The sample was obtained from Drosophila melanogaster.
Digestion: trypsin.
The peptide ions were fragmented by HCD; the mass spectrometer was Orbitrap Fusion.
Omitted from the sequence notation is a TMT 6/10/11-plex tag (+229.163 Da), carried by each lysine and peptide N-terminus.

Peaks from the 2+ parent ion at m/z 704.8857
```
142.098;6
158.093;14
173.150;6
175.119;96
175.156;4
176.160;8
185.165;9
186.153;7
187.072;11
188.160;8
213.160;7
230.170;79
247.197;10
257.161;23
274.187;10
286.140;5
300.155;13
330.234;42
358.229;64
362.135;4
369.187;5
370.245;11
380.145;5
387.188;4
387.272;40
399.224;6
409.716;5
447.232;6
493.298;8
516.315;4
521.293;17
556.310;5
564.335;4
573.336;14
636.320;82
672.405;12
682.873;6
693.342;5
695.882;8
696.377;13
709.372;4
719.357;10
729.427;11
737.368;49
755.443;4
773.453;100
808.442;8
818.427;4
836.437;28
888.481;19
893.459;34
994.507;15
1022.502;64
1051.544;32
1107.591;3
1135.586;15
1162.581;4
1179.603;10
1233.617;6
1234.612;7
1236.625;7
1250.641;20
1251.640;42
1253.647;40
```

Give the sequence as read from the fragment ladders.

Precursor m/z 704.8857 at 2+ works out to 1407.757 Da neutral mass.

y ladder, starting at 19.018 for water plus a proton, read from the C-terminus:
y1 175.119: +156.101 = R
y2 274.187: +99.068 = V
y3 387.272: +113.085 = L/I
y4 516.315: +129.043 = E
y5 573.336: +57.021 = G
y6 672.405: +99.069 = V
y7 773.453: +101.048 = T
y8 888.481: +115.028 = D
y9 1051.544: +163.063 = Y
MH+ exceeds the last y ion by 357.22, corresponding to Q with the terminal +229.16

From a start of one proton (1.007), the b ions read from the N-terminal end:
b1 358.229: +357.222 = Q with the terminal +229.16
b2 521.293: +163.064 = Y
b3 636.320: +115.027 = D
b4 737.368: +101.048 = T
b5 836.437: +99.069 = V
b6 893.459: +57.022 = G
b7 1022.502: +129.043 = E
b8 1135.586: +113.084 = L/I
The gap from the last b ion to the whole peptide (MH+, less water) is 255.17, which corresponds to possibly R + V (order not shown)

Matched to QYDTVGELVR, 1407.756 Da calc. The mass differences alone cannot distinguish L from I.

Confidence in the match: 99%
Ions assigned:
158.093: y1-NH3
175.119: y1
185.165: LV-CO internal
187.072: GE internal
213.160: LV internal
230.170: cleaved tag
257.161: y2-NH3
274.187: y2
286.140: VGE internal
300.155: GEL internal
330.234: a1
358.229: b1
362.135: YDT-H2O internal
370.245: y3-NH3
380.145: YDT internal
387.188: TVGE internal
387.272: y3
399.224: VGEL internal
493.298: a2
516.315: y4
521.293: b2
556.310: y5-NH3
573.336: y5
636.320: b3
672.405: y6
695.882: precursor-H2O^2
696.377: precursor-NH3^2
709.372: a4
719.357: b4-H2O
737.368: b4
755.443: y7-H2O
773.453: y7
808.442: a5
818.427: b5-H2O
836.437: b5
888.481: y8
893.459: b6
994.507: a7
1022.502: b7
1051.544: y9
1107.591: a8
1135.586: b8